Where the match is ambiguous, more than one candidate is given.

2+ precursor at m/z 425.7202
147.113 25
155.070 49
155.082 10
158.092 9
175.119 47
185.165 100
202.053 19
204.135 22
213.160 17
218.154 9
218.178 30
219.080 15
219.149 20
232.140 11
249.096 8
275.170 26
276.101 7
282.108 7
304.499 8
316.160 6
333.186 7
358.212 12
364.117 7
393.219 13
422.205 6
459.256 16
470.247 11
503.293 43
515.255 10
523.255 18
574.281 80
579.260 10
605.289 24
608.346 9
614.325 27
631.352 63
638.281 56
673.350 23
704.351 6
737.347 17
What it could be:
  LVDTM[+15.9949]AGK: near certain, 99%
Modified residues: oxidation on M5; Chemical formula: C35H63N9O13S; Theoretical neutral mass: 849.4266 Da; Precursor mass error: -0.9 ppm; Matched intensity: 46%; Bonds covered: 7 of 7; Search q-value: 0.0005; Protein match: Mediator of RNA polymerase II transcription subunit 23 (MED23, Q9ULK4); Observed mass: 849.426 Da
What each peak is:
m/z 185.165: a2
m/z 574.281: y6-64
m/z 638.281: y6
m/z 275.170: y3
m/z 147.113: y1
m/z 673.350: y7-64
m/z 204.135: y2
m/z 523.255: y5
m/z 213.160: b2
m/z 737.347: y7
m/z 459.256: y5-64
m/z 364.117: int DTM[+15.9949]
m/z 276.101: int M[+15.9949]AG
m/z 422.205: y4

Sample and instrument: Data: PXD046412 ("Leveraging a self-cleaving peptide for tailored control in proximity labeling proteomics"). The specimen is from Homo sapiens. Sample conditions: material: cells; extract: streptavidin pull-down of biotinylated proteins. The protease here was trypsin. The peptides were measured on Q Exactive HF. Note that fragments of known charge are reported as if singly charged.